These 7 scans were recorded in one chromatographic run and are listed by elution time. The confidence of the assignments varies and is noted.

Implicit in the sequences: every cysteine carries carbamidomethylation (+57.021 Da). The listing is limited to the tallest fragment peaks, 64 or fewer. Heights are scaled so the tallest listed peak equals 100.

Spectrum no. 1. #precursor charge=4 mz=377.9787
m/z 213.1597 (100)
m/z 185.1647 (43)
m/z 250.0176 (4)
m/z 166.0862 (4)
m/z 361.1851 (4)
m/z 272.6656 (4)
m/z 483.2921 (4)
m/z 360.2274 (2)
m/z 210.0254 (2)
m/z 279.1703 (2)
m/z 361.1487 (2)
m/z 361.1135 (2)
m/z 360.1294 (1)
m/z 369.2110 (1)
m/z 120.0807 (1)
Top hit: RKLPLLEDIHKF 90%
Monoisotopic mass: 1507.8875 Da
Protein: SAM-dependent MTase RsmB/NOP-type domain-containing protein (CHLRE_03g179860v5, A0A2K3DXQ0)
Labelled peaks: 166.0862 = y1, 272.6656 = y4(2+), 483.2921 = b8(2+), 360.2274 = b9(3+), 120.0807 = F immonium

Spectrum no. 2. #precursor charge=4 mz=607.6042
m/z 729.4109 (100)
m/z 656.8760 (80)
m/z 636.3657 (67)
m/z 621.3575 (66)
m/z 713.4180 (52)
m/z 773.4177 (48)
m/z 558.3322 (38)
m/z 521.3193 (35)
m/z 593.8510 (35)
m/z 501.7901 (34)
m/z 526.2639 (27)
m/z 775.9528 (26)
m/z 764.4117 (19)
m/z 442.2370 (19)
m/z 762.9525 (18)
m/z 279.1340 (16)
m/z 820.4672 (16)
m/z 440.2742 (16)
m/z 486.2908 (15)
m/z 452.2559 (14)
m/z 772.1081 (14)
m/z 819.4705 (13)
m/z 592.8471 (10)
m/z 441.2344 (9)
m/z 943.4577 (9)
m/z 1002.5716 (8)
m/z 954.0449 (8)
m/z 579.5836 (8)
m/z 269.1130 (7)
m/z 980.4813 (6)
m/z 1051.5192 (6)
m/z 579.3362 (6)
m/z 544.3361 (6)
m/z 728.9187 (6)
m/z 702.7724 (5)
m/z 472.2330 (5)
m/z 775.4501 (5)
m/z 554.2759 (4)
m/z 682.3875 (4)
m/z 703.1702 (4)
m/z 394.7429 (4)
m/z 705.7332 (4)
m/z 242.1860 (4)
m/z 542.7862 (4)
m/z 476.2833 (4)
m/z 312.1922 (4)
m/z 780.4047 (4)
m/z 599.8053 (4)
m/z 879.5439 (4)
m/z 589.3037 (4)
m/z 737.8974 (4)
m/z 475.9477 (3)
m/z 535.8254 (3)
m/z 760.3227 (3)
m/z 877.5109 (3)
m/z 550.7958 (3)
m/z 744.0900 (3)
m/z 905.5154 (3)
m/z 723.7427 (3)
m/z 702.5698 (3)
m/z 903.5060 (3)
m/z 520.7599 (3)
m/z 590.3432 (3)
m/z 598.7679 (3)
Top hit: IKAAHPGLDVIAGNVVTGAQARRL 99%
Monoisotopic mass: 2426.3870 Da
Protein: Inosine-5'-monophosphate dehydrogenase (CHLRE_14g614300v5, A8JAP7)
Labelled peaks: 486.2908 = y9(2+), 535.8254 = y10(2+), 592.8471 = y11(2+), 621.3575 = y12(2+), 656.8760 = y13(2+), 713.4180 = y14(2+), 475.9477 = y14(3+), 762.9525 = y15(2+), 820.4672 = y16(2+), 905.5154 = y18(2+), 954.0449 = y19(2+), 636.3657 = y19(3+), 705.7332 = y21(3+), 729.4109 = y22(3+), 772.1081 = y23(3+), 579.3362 = y23(4+), 242.1860 = b2, 521.3193 = b5, 394.7429 = b8(2+), 903.5060 = b9, 452.2559 = b9(2+), 1002.5716 = b10, 501.7901 = b10(2+), 558.3322 = b11(2+), 593.8510 = b12(2+), 728.9187 = b15(2+), 476.2833 = y14(3+) iso1, 579.5836 = y23(4+) iso1

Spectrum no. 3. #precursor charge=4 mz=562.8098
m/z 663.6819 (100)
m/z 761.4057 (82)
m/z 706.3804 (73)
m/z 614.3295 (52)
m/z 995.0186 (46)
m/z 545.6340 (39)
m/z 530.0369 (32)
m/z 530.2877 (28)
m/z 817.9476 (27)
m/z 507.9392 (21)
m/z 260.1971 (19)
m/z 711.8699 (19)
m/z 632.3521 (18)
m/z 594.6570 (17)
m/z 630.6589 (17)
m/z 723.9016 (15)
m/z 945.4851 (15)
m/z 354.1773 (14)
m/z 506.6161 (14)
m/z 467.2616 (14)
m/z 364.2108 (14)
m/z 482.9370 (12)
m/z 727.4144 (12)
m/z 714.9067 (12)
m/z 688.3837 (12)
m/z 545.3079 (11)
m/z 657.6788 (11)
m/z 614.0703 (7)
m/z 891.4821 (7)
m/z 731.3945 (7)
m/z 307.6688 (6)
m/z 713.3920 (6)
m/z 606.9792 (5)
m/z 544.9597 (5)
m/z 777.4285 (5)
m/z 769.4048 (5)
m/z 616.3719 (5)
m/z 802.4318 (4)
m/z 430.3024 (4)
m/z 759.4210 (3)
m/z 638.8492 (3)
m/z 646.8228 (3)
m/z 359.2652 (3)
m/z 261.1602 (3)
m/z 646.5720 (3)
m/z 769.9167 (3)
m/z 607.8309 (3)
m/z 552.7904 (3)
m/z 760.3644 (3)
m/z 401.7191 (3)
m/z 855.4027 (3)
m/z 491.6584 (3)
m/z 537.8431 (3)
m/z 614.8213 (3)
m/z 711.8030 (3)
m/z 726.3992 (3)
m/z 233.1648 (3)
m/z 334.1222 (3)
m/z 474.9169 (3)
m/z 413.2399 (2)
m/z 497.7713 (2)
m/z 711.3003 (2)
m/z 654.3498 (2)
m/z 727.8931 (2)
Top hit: KYSGLVNAKTVDVAADGEAVKL 90%
Monoisotopic mass: 2247.2111 Da
Protein: Ribosomal eL28/Mak16 domain-containing protein (CHLRE_11g467578v5, A0A2K3D7C4)
Labelled peaks: 260.1971 = y2, 359.2652 = y3, 430.3024 = y4, 616.3719 = y6, 731.3945 = y7, 802.4318 = y8, 401.7191 = y8(2+), 638.8492 = b12(2+), 688.3837 = b13(2+), 723.9016 = b14(2+), 482.9370 = b14(3+), 759.4210 = b15(2+), 506.6161 = b15(3+), 544.9597 = b16(3+), 606.9792 = b18(3+), 945.4851 = b19(2+), 630.6589 = b19(3+), 995.0186 = b20(2+), 663.6819 = b20(3+), 706.3804 = b21(3+)

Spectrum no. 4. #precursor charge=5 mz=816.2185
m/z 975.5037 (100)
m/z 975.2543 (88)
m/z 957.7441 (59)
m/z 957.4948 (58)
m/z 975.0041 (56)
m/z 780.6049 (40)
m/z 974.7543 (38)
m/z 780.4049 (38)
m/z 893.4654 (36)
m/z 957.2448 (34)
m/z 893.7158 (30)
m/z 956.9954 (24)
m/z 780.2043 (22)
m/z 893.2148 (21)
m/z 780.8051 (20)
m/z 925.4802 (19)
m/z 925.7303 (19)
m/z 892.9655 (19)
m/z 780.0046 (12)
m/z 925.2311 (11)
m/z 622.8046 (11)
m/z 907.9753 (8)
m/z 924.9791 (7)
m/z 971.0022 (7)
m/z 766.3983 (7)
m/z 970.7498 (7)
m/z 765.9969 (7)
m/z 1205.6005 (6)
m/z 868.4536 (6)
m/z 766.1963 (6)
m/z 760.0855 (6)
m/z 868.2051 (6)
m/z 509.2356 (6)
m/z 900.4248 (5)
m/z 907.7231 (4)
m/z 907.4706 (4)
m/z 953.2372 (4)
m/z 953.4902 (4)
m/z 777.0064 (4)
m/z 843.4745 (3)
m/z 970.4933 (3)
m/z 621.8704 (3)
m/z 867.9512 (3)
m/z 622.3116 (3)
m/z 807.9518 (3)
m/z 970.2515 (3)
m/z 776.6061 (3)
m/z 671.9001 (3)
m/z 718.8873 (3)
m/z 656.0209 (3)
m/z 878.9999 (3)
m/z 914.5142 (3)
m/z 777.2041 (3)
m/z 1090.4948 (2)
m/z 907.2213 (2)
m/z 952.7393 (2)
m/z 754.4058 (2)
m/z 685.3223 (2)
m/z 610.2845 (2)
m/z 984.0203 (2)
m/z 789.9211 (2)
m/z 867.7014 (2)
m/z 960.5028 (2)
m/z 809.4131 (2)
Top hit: IRGLVIPAQGTRDDNM[Oxidation]IVVNVGAQSTRDGAM[Oxidation]KATGAQAY 60%; none of these 40%
Labelled peaks: 509.2356 = y5, 610.2845 = y6, 809.4131 = y8, 900.4248 = y18(2+), 656.0209 = b18(3+), 760.0855 = b21(3+), 868.4536 = b16-18(2+), 924.9791 = b17-18(2+), 925.4802 = b17-17(2+), 975.0041 = b18-17(2+), 975.5037 = b18-17(2+) iso1

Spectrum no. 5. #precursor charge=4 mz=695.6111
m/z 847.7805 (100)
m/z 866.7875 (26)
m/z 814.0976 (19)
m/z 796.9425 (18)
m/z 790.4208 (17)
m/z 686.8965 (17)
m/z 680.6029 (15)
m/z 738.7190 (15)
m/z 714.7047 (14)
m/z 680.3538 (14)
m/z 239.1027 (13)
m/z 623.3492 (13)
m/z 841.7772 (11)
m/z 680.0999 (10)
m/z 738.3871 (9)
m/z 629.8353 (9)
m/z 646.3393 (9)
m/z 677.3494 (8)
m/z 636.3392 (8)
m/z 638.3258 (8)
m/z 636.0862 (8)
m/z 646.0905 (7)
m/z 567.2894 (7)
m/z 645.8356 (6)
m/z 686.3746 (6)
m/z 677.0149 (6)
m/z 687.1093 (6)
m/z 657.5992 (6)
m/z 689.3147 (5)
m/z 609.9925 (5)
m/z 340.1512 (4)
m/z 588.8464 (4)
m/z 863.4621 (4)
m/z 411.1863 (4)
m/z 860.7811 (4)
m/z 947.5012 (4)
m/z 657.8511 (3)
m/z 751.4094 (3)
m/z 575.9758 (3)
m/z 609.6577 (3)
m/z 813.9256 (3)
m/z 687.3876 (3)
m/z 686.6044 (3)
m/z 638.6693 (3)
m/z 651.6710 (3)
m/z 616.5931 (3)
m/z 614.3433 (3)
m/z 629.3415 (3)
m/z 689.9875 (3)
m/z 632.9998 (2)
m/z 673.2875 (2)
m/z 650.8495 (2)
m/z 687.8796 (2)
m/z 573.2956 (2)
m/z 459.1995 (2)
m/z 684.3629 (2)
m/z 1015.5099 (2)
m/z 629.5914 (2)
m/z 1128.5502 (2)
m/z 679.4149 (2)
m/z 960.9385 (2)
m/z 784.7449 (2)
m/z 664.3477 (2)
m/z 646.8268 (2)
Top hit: KNRKGLSQLEVEDEVTSDLARATGY 90%
Monoisotopic mass: 2778.4148 Da
Protein: Coatomer subunit beta (CHLRE_04g217921v5, A0A2K3DTG4)
Labelled peaks: 239.1027 = y2, 340.1512 = y3, 411.1863 = y4, 567.2894 = y5, 638.3258 = y6, 751.4094 = y7, 813.9256 = b14(2+), 863.4621 = b15(2+), 575.9758 = b15(3+), 609.6577 = b16(3+), 638.6693 = b17(3+), 677.0149 = b18(3+), 714.7047 = b19(3+), 738.3871 = b20(3+), 790.4208 = b21(3+), 814.0976 = b22(3+), 847.7805 = b23(3+), 866.7875 = b24(3+), 609.9925 = b16(3+) iso1, 677.3494 = b18(3+) iso1, 738.7190 = b20(3+) iso1

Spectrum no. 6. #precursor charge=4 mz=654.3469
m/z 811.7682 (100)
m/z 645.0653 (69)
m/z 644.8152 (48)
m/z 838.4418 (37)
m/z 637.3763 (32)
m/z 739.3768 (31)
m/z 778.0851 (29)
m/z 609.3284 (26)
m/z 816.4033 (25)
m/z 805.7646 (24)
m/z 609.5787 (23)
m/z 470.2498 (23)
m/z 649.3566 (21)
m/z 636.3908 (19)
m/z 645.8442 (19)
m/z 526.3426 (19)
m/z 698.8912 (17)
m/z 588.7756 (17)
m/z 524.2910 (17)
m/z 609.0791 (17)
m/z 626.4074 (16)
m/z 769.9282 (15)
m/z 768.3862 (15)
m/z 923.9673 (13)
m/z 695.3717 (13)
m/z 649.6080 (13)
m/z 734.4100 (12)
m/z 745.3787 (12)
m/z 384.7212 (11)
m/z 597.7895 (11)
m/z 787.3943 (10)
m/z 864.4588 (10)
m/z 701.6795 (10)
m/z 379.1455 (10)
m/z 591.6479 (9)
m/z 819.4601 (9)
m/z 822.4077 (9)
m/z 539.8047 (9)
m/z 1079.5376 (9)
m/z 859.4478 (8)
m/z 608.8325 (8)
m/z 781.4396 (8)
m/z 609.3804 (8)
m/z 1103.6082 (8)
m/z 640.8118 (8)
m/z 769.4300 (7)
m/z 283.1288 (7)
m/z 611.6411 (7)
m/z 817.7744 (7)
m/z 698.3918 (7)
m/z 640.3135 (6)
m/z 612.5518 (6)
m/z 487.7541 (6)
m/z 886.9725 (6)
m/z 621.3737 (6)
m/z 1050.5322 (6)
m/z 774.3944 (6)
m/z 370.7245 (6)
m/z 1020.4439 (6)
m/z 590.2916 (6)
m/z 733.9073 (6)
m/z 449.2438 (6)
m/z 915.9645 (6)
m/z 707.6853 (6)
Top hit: ATRTQPIEGLTAHLADPFGKNITY 90%
Monoisotopic mass: 2613.3551 Da
Labelled peaks: 283.1288 = y2, 695.3717 = y6, 470.2498 = y8(2+), 774.3944 = y14(2+), 859.4478 = y16(2+), 923.9673 = y17(2+), 384.7212 = b7(2+), 449.2438 = b8(2+), 838.4418 = b16(2+), 886.9725 = b17(2+), 591.6479 = b17(3+), 778.0851 = b22(3+), 811.7682 = b23(3+)

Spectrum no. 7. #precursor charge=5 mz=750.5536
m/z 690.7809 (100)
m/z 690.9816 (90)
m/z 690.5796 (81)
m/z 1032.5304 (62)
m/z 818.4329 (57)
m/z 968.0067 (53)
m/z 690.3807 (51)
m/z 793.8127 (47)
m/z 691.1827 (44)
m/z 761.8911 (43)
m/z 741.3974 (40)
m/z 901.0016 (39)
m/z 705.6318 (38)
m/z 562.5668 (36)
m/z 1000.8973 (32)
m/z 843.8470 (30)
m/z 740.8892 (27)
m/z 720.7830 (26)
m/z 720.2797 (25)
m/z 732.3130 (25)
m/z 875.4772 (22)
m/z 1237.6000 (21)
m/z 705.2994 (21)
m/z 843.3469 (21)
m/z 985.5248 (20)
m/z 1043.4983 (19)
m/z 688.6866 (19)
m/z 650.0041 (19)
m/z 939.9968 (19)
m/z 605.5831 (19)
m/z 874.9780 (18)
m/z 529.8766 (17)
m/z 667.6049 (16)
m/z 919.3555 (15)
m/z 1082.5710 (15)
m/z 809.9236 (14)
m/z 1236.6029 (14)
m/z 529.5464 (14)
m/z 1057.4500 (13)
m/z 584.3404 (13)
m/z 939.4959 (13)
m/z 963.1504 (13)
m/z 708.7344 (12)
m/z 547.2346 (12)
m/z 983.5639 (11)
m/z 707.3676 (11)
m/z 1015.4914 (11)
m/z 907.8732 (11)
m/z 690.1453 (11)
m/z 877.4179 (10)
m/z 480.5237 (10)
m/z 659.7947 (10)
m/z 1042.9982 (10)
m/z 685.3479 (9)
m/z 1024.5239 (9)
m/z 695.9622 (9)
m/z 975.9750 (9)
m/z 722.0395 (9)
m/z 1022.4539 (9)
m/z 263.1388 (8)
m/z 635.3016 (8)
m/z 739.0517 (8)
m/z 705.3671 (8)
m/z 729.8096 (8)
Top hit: HSVADEHGDASM[Oxidation]ADFVEGELLNEQVEAVKKVSEY 60%; none of these 40%
Labelled peaks: 761.8911 = y13(2+), 818.4329 = y14(2+), 874.9780 = y15(2+), 939.4959 = y16(2+), 968.0067 = y17(2+), 1032.5304 = y18(2+), 688.6866 = y18(3+), 720.2797 = b14(2+), 480.5237 = b14(3+), 793.8127 = b15(2+), 529.5464 = b15(3+), 843.3469 = b16(2+), 562.5668 = b16(3+), 907.8732 = b17(2+), 605.5831 = b17(3+), 1000.8973 = b19(2+), 667.6049 = b19(3+), 1057.4500 = b20(2+), 705.2994 = b20(3+), 809.9236 = y14-17(2+), 529.8766 = b15(3+) iso1, 705.6318 = b20(3+) iso1, 720.7830 = b14(2+) iso1, 843.8470 = b16(2+) iso1, 875.4772 = y15(2+) iso1, 939.9968 = y16(2+) iso1

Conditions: In terms of species, the sample is from Chlamydomonas reinhardtii. Proteolysis: chymotrypsin. Setup: Orbitrap Fusion Lumos, CID.